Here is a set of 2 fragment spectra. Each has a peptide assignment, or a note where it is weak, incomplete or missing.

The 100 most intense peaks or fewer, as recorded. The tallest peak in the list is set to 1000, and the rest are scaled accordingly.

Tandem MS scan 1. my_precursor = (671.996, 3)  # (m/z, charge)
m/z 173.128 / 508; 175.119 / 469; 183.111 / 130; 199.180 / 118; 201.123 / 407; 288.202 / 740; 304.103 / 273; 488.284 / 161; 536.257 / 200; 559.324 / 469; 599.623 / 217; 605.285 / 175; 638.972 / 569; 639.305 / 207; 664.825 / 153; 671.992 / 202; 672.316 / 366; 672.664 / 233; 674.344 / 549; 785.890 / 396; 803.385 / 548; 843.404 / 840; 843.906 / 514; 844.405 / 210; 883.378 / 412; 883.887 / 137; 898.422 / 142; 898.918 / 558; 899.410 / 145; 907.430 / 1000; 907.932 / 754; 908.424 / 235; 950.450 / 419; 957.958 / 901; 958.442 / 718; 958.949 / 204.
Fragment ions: y1 (175.119); y2 (288.202); y4 (488.284); y5 (559.324); y6 (674.344); y7 (803.385); y8 (950.450); y11^2 (664.825); y13^2 (785.890); y14^2 (843.404); y15^2 (907.430); y15^3 (605.285); y16^2 (957.958); y16^3 (638.972); b2 (201.123); y15-H2O^2 (898.422); y15-NH3^2 (898.918); b2-H2O (183.111); a2 (173.128); prec^3 (671.992); y16^3 M+1 (639.305); y14^2 M+1 (843.906); y14^2 M+2 (844.405); y15^2 M+1 (907.932)
Suggested sequence: VTQDELKEVFEDAAEIR with a sodium ion in place of a proton (+21.982 Da); the site is not settled (very likely, 90%)

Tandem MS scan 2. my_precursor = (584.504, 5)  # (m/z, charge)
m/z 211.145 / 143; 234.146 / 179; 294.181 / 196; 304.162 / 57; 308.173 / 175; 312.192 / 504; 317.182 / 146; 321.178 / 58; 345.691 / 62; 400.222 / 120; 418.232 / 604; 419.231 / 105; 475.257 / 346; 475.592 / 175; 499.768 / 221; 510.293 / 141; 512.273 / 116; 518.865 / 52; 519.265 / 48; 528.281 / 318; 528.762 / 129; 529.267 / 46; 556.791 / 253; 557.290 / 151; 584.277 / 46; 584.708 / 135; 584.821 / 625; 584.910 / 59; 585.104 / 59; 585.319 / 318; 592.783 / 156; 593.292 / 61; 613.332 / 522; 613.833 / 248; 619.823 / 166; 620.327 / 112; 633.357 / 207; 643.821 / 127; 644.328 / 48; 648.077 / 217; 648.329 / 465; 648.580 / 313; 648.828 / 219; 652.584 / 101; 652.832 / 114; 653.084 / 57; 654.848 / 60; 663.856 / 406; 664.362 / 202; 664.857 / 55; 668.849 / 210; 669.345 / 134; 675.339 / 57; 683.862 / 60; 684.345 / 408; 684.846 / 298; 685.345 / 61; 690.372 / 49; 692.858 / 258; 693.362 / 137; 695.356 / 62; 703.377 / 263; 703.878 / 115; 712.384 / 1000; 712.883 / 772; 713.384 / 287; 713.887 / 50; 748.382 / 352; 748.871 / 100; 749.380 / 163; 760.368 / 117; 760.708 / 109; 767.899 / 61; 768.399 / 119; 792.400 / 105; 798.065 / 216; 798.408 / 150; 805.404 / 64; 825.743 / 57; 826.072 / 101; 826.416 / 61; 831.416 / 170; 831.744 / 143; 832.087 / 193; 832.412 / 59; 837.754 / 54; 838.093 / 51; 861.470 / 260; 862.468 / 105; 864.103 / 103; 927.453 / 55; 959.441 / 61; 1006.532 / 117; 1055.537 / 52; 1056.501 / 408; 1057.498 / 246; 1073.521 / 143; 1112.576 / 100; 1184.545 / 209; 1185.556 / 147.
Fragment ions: y2 (234.146); y3 (321.178); y4 (418.232); y6 (633.357); y6^2 (317.182); y7 (805.404); y9^2 (528.281); y10 (1112.576); y10^2 (556.791); y11^2 (613.332); y12^2 (663.856); y13^2 (712.384); y13^3 (475.257); b3 (312.192); b5 (510.293); b11^2 (619.823); b12^2 (684.345); b13^2 (748.382); y4-H2O (400.222); y6-H2O^2 (308.173); y12-H2O^2 (654.848); y13-H2O^2 (703.377); y14-NH3^2 (767.899); b3-H2O (294.181); b12-H2O^2 (675.339); internal PL (211.145); y4 M+1 (419.231); y13^3 M+1 (475.592); y10^2 M+1 (557.290); y11^2 M+1 (613.833); b11^2 M+1 (620.327); y12^2 M+1 (664.362); b12^2 M+1 (684.846); b12^2 M+2 (685.345); y13-H2O^2 M+1 (703.878); y13^2 M+1 (712.883); y13^2 M+2 (713.384); y13^2 M+3 (713.887)
Suggested sequence: TPLPTLNERDTEQPTLGHLD[+57.0215]SKPSSK (long shot, 35%); else TPLPTLNERDTEQPTLGH[+57.0215]LDSKPSSK (long shot, 35%); else TPLPTLNERDTEQPTLGHLDSK[+57.0215]PSSK (long shot, 5%)

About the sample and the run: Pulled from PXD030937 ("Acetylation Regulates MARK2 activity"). Organism(s): Homo sapiens. Recorded for this sample: strain: 293A; material: immunopurified MARK2 gel band from transfected cells; genotype: MARK2-K82R (kinase inactive) overexpression. Protein cleavage by trypsin. The spectra come from Q Exactive HF, and fragmentation was by HCD.